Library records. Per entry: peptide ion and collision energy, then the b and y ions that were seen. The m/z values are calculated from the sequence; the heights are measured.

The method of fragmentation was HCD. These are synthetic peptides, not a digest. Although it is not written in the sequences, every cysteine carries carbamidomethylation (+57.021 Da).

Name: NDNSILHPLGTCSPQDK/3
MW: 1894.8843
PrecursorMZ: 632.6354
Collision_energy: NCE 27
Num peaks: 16
147.113 230 y1
230.077 615 b2
262.140 154 y2
487.251 154 y4
551.763 384 y10(2+)
574.283 154 y5
620.293 384 y11(2+)
676.835 384 y12(2+)
733.377 307 y13(2+)
776.893 768 y14(2+)
833.914 999 y15(2+)
835.361 154 y7
891.432 384 b8
892.383 307 y8
1005.467 77 y9
1102.520 692 y10

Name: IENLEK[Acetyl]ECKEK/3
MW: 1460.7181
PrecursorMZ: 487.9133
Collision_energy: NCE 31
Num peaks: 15
147.113 220 y1
243.134 380 b2
276.155 130 y2
357.177 190 b3
404.250 100 y3
432.218 200 y6(2+)
496.740 250 y7(2+)
553.282 440 y8(2+)
564.281 310 y4
610.303 999 y9(2+)
674.824 989 y10(2+)
693.324 380 y5
863.429 589 y6
992.472 689 y7
1105.556 160 y8

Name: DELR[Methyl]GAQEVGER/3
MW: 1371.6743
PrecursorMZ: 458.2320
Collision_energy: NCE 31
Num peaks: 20
175.119 350 y1
230.629 70 y4(2+)
245.077 210 b2
304.162 60 y2
328.672 70 b6(2+)
361.183 999 y3
392.701 20 b7(2+)
457.222 20 b8(2+)
460.251 689 y4
508.268 120 y9(2+)
528.278 70 b4
564.810 679 y10(2+)
585.299 60 b5
589.294 539 y5
629.331 100 y11(2+)
656.336 370 b6
717.353 110 y6
784.395 240 b7
845.411 30 y8
913.437 380 b8

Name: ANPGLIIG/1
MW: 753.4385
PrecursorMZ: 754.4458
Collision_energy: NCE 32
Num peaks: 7
186.087 240 b2
189.123 90 y2
340.162 689 b4
453.246 999 b5
566.330 619 b6
569.366 649 y6
679.414 150 b7

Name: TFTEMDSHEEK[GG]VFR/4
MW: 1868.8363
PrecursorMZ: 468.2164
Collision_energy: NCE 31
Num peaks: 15
175.119 210 y1
249.123 380 b2
322.187 450 y2
350.171 50 b3
421.256 290 y3
529.773 240 y7(2+)
573.289 430 y8(2+)
630.802 400 y9(2+)
663.394 120 y4
696.322 999 y10(2+)
760.844 300 y11(2+)
792.436 140 y5
811.367 100 y12(2+)
921.479 260 y6
1145.570 40 y8

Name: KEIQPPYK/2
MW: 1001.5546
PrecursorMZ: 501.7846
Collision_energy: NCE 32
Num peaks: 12
147.113 472 y1
258.145 118 b2
371.229 43 b3
407.229 107 y3
437.737 32 y7(2+)
499.287 118 b4
504.282 999 y4
596.340 64 b5
632.340 107 y5
745.424 376 y6
856.456 129 b7
874.467 515 y7

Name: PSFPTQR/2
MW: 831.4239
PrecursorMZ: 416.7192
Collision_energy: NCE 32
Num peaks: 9
175.119 619 y1
185.092 350 b2
251.143 90 y4(2+)
303.178 40 y2
332.160 20 b3
404.225 90 y3
501.278 999 y4
648.346 470 y5
735.378 949 y6

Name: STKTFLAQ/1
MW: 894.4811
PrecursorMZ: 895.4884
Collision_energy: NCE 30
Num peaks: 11
147.076 200 y1
218.114 410 y2
317.182 360 b3
331.198 150 y3
418.230 729 b4
478.266 100 y4
565.298 649 b5
579.314 90 y5
678.382 999 b6
707.409 200 y6
749.419 799 b7